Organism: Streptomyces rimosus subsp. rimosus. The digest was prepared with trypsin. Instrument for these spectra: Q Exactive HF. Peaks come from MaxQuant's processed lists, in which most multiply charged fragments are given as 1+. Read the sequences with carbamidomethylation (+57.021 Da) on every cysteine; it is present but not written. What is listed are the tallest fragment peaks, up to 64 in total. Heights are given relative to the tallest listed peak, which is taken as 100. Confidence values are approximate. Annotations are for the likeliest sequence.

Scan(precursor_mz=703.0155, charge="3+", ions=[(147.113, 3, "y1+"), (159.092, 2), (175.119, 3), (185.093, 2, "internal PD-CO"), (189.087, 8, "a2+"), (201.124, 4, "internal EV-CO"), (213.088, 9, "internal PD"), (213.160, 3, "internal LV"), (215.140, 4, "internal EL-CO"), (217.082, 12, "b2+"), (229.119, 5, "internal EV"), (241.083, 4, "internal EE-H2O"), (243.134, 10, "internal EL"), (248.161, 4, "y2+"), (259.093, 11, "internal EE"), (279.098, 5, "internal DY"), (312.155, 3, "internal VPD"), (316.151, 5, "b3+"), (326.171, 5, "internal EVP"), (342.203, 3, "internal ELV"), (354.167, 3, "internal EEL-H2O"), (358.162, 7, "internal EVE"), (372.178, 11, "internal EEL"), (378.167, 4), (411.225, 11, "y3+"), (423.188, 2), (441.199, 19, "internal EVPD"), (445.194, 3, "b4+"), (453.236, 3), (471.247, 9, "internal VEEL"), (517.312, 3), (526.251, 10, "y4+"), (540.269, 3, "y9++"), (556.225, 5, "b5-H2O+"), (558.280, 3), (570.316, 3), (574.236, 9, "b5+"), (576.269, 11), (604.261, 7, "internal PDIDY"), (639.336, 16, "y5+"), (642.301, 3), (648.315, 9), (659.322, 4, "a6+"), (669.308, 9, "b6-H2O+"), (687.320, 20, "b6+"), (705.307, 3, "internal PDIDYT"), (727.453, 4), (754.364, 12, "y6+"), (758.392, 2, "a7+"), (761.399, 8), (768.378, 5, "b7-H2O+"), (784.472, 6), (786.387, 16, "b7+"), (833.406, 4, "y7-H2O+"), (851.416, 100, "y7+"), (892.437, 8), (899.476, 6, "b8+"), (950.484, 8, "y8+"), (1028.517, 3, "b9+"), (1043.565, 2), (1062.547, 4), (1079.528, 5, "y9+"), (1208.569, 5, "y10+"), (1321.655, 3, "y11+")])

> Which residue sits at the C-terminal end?
Lysine, i.e. K.

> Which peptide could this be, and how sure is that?
SEVEELVLEEVPDIDYTK [99%]

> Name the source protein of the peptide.
AAA ATPase forming ring-shaped complexes (arc, A0ABY3ZAC1), residues 216 to 233.

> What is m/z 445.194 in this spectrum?
The ion b4+ accounts for m/z 445.194: the first 4 residues (SEVE), charge 1+.